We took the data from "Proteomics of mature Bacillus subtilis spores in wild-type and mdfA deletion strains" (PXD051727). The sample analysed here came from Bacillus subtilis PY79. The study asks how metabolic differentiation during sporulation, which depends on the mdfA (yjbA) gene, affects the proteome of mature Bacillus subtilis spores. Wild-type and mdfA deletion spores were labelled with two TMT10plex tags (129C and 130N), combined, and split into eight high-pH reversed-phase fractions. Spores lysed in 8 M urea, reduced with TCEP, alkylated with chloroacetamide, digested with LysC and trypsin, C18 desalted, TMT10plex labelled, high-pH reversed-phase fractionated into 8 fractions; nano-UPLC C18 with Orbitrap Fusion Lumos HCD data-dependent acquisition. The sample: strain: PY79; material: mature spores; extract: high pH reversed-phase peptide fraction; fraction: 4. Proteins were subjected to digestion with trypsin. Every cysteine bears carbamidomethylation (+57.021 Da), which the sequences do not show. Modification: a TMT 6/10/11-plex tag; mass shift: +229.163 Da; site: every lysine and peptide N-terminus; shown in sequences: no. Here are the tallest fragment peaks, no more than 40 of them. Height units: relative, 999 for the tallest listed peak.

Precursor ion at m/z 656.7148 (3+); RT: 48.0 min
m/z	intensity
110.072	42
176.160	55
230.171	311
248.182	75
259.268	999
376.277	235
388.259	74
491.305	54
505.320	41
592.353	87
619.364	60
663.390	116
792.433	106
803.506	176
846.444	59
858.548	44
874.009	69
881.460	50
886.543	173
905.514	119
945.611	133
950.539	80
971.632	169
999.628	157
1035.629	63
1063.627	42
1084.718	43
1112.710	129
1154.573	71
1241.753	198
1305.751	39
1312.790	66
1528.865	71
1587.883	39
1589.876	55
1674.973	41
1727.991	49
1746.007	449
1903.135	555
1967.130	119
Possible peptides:
1. SKEM[Oxidation]ILEATDK: 99%
Molecular formula: C77[13C]12H153N16[15N]3O27S
Error: +0.4 ppm
Backbone bonds with an ion: 8 of 10
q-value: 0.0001
Protein's organism: Bacillus subtilis
Residues whose order the peaks leave open: S1-E3
Marked peaks: whole tag = 230.171, y1 = 376.277, b7-64 = 1241.753, b3 = 803.506, b4-64 = 886.543, b5-64 = 999.628, b6-64 = 1112.710, y6 = 905.514, y4 = 663.390, y5 = 792.433, y3 = 592.353, b4 = 950.539, b10-64 = 1528.865, b8-64 = 1312.790, a5 = 1035.629, y2 = 491.305, b5 = 1063.627, b7 = 1305.751